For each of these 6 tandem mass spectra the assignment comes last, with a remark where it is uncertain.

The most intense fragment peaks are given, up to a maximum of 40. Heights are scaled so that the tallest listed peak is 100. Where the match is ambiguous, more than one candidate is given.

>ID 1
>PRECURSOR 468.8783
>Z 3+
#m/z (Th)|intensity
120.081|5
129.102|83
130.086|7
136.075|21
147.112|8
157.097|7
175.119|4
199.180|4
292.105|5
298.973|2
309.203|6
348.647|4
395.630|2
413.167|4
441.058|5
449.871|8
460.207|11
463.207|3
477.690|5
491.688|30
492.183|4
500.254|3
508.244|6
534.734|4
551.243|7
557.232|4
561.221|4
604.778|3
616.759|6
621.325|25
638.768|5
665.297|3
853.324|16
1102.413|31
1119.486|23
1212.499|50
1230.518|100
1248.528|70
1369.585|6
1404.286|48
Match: GVEAESIEELYK with a calcium ion in place of two protons (+37.947 Da); the site is not settled
Estimated confidence: toss-up
Competing matches: none found
Fragment ions:
129.102	a2
130.086	y1-NH3
136.075	Y immonium
147.112	y1
157.097	b2
449.871	y11+++
460.207	y7++
463.207	parent-NH3+++
551.243	y9-H2O++
665.297	y11-H2O++
853.324	b8
1119.486	y9
1230.518	y10-H2O
1248.528	y10

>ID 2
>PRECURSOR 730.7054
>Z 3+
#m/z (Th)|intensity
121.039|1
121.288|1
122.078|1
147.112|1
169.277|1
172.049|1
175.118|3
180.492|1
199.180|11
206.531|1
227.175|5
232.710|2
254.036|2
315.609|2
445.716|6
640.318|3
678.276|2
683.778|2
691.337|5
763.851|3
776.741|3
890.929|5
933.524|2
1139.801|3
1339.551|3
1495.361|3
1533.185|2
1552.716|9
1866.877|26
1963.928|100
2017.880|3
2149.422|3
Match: LLPSGGISADGPPTTLSGTGVDR with a sodium ion in place of a proton (+21.982 Da) (unlocalised)
Estimated confidence: toss-up
Competing matches: none found
Fragment ions:
175.118	y1
199.180	a2
227.175	b2
691.337	y7
1552.716	y16
1866.877	y20
1963.928	y21

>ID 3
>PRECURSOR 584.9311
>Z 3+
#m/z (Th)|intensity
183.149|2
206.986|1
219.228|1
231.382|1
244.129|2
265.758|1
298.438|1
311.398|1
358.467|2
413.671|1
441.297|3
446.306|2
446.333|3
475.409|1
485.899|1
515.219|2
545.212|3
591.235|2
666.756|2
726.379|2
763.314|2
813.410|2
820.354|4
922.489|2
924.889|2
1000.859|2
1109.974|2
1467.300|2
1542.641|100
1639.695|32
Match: LPPLQDDGPSSDNYGR and a sodium ion in place of a proton (+21.982 Da), position not fixed by the fragments
Estimated confidence: toss-up
Competing matches: none found
Fragment ions:
183.149	a2
545.212	y10++
591.235	int. PLQDD(na)
666.756	y12++
763.314	y14-NH3++
820.354	y15++
1542.641	y14
1639.695	y15

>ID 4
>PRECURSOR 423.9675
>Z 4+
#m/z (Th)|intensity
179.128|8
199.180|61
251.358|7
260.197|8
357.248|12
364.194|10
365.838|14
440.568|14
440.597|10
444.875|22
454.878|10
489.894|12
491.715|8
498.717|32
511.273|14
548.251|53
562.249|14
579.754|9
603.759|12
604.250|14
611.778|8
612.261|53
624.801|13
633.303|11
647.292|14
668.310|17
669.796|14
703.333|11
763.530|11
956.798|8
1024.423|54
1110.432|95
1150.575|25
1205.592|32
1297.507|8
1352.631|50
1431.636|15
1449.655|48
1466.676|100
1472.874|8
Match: IINSDEVQSVVNPIK plus a calcium ion in place of two protons (+37.947 Da), site not determined
Estimated confidence: very likely
Competing matches: none found
Fragment ions:
179.128	y3++
199.180	a2
260.197	y2
357.248	y3
633.303	y11++
668.310	y12-NH3++
1024.423	b9
1150.575	y10
1352.631	y12
1449.655	y13-NH3
1466.676	y13

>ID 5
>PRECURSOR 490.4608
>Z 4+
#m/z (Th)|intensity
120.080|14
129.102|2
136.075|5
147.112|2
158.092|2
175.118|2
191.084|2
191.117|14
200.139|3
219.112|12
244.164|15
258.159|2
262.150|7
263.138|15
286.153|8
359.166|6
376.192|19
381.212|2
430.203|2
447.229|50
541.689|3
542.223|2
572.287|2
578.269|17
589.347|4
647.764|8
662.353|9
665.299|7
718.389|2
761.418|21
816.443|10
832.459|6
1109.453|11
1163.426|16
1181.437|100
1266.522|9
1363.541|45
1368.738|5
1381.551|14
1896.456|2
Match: VWLDPNESSDISMANSR and a calcium ion in place of two protons (+37.947 Da), position not fixed by the fragments
Estimated confidence: very likely
Competing matches: none found
Fragment ions:
158.092	y1-NH3
175.118	y1
258.159	a2
262.150	y2
286.153	b2
359.166	y3-NH3
376.192	y3
430.203	y4-NH3
447.229	y4
578.269	y5
665.299	y6
1163.426	b10-H2O
1181.437	b10
1363.541	b12-H2O
1381.551	b12

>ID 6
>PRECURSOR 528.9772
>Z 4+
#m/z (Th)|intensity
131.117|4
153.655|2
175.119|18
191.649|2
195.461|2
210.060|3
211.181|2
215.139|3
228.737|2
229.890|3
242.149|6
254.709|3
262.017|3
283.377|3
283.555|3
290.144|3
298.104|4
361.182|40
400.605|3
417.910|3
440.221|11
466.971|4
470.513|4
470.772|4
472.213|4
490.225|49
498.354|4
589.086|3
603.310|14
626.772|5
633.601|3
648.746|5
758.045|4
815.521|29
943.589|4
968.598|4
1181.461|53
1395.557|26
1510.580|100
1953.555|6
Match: SQADALEEALDVDDLEADR plus a calcium ion in place of two protons (+37.947 Da), site not determined
Estimated confidence: toss-up
Competing matches: none found
Fragment ions:
175.119	y1
290.144	y2
361.182	y3
472.213	y4-H2O
490.225	y4
603.310	y5
1181.461	b11
1395.557	b13
1510.580	b14

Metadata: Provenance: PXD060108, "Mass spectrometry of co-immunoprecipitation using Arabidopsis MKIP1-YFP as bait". The sample under study is from Arabidopsis thaliana. Soluble leaf proteins immunoprecipitated with anti-YFP µMACS beads; TCA precipitation, microwave trypsin digestion, optional Phoenix cleanup; nanoAcquity C18 90-min gradient, Q Exactive DDA top12 HCD; MaxQuant. Proteins were digested with trypsin. For these measurements the instrument was Q Exactive. Peaks come from MaxQuant's processed lists, in which most multiply charged fragments are given as 1+.